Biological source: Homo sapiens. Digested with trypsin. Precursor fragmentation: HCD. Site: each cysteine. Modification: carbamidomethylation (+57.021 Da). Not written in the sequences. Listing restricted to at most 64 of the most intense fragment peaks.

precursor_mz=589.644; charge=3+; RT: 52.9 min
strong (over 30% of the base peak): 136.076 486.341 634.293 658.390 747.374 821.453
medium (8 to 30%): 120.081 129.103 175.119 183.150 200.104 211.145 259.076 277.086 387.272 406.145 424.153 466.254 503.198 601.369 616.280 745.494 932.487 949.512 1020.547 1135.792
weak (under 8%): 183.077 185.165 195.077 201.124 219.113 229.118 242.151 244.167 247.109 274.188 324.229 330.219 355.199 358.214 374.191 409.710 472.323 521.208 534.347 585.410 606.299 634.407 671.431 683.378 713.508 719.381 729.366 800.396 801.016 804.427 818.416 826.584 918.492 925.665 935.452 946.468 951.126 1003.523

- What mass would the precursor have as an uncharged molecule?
  The calculation (m/z − 1.00728) × 3 returns 1765.910 Da.

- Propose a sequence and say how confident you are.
  EM(ox)FPIIAQYGDVLVR
Match confidence: 0.99

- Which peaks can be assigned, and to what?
  120.081 F immonium; 136.076 Y immonium; 175.119 y1; 183.150 internal PI-CO; 200.104 internal AQ; 211.145 internal PI; 259.076 b2-H2O; 274.188 y2; 277.086 b2; 324.229 internal PII; 358.214 internal FPI; 387.272 y3; 406.145 b3-H2O; 424.153 b3; 466.254 y8-H2O²⁺; 486.341 y4; 503.198 b4-H2O; 521.208 b4; 601.369 y5; 606.299 a5; 616.280 b5-H2O; 634.293 b5; 658.390 y6; 683.378 b6-CH4SO; 719.381 a6; 729.366 b6-H2O; 747.374 b6; 800.396 b7-H2O; 804.427 y7-NH3; 818.416 b7; 821.453 y7; 932.487 y8-NH3; 946.468 b8; 949.512 y8; 1003.523 y9-NH3; 1020.547 y9

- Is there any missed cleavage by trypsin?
  No, none.

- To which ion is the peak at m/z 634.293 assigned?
  For m/z 634.293, the assignment is b5: the first 5 residues (EMFPI), charge 1+.

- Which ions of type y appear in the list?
  y1, y2, y3, y4, y5, y6, y7, y8 and y9.

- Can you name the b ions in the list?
  b2, b3, b4, b5, b6, b7 and b8.